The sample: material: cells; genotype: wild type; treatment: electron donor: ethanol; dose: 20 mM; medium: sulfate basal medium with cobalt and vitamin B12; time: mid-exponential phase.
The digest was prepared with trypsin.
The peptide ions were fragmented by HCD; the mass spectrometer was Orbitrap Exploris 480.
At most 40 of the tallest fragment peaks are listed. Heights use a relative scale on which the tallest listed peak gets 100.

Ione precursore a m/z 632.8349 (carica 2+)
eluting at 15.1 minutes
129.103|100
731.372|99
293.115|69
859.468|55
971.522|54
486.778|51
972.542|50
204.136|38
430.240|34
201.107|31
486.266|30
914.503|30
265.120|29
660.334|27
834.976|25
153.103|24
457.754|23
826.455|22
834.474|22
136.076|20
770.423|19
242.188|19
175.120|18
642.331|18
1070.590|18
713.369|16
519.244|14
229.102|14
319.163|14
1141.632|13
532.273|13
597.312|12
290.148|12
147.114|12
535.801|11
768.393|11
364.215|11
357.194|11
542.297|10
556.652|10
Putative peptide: YEIKAQIEDR (99%)
PTMs: none
Molecular formula: C55H89N15O19
Calculated monoisotopic mass: 1263.6459 Da
Mass error: +7.4 ppm
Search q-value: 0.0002
Order not fixed by the main ion series: Y1-E2, I7-E8
Identified fragments:
mz,ion
136.076,immonium Y
175.120,y1
242.188,IK internal
265.120,a2
290.148,y2
293.115,b2
430.240,y7²⁺
486.778,y8²⁺
532.273,y4
542.297,y9-H2O²⁺
642.331,y5-H2O
660.334,y5
713.369,y6-H2O
731.372,y6
859.468,y7
972.542,y8